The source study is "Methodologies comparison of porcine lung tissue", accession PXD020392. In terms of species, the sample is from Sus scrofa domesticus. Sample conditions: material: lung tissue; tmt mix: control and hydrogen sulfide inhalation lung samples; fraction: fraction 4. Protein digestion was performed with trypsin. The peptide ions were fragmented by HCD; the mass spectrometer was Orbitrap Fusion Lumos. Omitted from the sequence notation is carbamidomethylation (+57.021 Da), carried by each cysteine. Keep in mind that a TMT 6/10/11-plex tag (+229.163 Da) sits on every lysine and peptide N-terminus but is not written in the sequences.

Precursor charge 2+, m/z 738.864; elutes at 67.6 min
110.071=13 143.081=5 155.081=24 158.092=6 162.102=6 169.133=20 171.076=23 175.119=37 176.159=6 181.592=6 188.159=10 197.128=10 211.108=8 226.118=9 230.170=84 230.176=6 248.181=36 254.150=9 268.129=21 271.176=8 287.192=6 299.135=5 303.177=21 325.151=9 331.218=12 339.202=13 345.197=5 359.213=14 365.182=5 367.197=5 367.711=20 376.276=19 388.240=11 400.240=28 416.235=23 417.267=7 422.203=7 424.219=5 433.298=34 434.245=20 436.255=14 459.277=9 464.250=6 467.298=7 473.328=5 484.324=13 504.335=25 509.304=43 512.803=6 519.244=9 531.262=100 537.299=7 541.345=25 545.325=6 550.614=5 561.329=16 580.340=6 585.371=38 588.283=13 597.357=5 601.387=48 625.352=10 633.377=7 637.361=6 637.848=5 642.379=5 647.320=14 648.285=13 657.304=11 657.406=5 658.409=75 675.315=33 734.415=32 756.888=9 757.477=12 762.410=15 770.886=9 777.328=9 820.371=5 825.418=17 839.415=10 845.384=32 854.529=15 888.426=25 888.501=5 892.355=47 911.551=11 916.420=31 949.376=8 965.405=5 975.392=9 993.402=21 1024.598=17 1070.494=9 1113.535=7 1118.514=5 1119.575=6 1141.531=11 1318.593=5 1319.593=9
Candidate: ECEEDTPVIR (confidence 99%)
Modified residues: only the fixed ones | Molecular formula: C58[13C]4H102N15[15N]O23S | Explained intensity: 21% | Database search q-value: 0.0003 | Residues whose order the peaks leave open: P7-I9
Ion assignments: {"230.170": "tag ion", "892.355": "b(5)+", "585.371": "y(5)+", "175.119": "y(1)+", "993.402": "b(6)+", "359.213": "b(1)+", "484.324": "y(4)+", "648.285": "b(3)+", "331.218": "a(1)+", "519.244": "b(2)+", "777.328": "b(4)+", "975.392": "b(6)-H2O+", "271.176": "y(2)-NH3+", "467.298": "y(4)-NH3+", "158.092": "y(1)-NH3+", "1118.514": "y(9)+", "965.405": "a(6)+"}